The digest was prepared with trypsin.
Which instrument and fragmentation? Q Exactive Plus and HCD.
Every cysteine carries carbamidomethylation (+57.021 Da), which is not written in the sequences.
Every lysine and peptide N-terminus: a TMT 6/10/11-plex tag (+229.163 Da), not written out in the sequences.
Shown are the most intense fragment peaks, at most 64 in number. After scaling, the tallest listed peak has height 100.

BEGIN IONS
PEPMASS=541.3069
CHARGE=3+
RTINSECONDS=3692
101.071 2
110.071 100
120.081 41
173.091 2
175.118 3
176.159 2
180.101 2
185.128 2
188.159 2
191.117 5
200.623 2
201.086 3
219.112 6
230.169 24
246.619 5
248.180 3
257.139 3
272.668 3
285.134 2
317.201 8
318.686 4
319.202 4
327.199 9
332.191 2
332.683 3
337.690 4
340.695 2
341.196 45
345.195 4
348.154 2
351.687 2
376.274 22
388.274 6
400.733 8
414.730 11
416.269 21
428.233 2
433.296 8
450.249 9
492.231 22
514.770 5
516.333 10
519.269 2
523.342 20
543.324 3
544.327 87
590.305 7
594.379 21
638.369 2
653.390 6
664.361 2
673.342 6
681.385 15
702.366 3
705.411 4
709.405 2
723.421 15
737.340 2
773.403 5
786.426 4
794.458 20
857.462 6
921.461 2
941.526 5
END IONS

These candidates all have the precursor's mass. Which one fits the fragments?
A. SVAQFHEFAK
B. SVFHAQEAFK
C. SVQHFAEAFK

It's C: SVQHFAEAFK.

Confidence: 99%
Identified fragments: {"immonium Q": 101.071, "immonium H": 110.071, "immonium F": 120.081, "internal AE-28": 173.091, "internal FA-28": 191.117, "internal AE": 201.086, "internal FA": 219.112, "cleaved tag": 230.169, "internal HF-28": 257.139, "internal HF": 285.134, "b1": 317.201, "b4-18^2+": 332.191, "b4-17^2+": 332.683, "b4^2+": 341.196, "internal FAE": 348.154, "y1": 376.274, "a2": 388.274, "b5^2+": 414.730, "b2": 416.269, "b6^2+": 450.249, "b7^2+": 514.770, "a3": 516.333, "y2": 523.342, "b3": 544.327, "y3": 594.379, "a4": 653.390, "b4-17": 664.361, "b4": 681.385, "y4-18": 705.411, "y4": 723.421, "y5": 794.458, "y6": 941.526}